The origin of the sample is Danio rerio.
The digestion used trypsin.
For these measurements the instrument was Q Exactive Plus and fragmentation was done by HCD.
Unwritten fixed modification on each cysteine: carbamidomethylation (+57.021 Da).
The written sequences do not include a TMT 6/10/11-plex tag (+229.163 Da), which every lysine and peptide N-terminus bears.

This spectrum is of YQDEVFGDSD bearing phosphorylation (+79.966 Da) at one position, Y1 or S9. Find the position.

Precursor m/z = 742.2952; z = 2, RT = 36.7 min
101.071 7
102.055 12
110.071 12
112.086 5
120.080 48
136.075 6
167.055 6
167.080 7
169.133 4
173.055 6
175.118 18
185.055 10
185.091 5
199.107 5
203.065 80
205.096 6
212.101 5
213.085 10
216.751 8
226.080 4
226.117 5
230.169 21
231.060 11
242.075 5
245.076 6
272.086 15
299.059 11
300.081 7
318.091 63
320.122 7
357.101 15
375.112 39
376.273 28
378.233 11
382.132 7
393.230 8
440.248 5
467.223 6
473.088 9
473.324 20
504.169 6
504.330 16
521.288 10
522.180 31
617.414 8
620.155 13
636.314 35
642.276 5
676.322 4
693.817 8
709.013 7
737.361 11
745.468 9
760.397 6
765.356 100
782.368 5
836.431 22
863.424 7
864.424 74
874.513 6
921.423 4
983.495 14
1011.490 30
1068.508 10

The modification sits at S9, so the peptide is YQDEVFGDS[Phospho]D. What is seen for b3 at 636.314, b4 at 765.356 and b5 at 864.424 fits S9 and does not fit Y1.

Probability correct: 0.99
Fragment matches: [(101.071, "imm(Q)"), (102.055, "imm(E)"), (120.080, "imm(F)"), (136.075, "imm(Y)"), (173.055, "GD internal"), (203.065, "y2-H3PO4"), (205.096, "FG internal"), (230.169, "cleaved tag"), (245.076, "DE internal"), (318.091, "y3-H3PO4"), (320.122, "FGD internal"), (375.112, "y4-H3PO4"), (393.230, "b1"), (473.088, "y4"), (521.288, "b2"), (522.180, "y5-H3PO4"), (620.155, "y5"), (636.314, "b3"), (737.361, "a4"), (765.356, "b4"), (836.431, "a5"), (864.424, "b5"), (983.495, "a6"), (1011.490, "b6"), (1068.508, "b7")]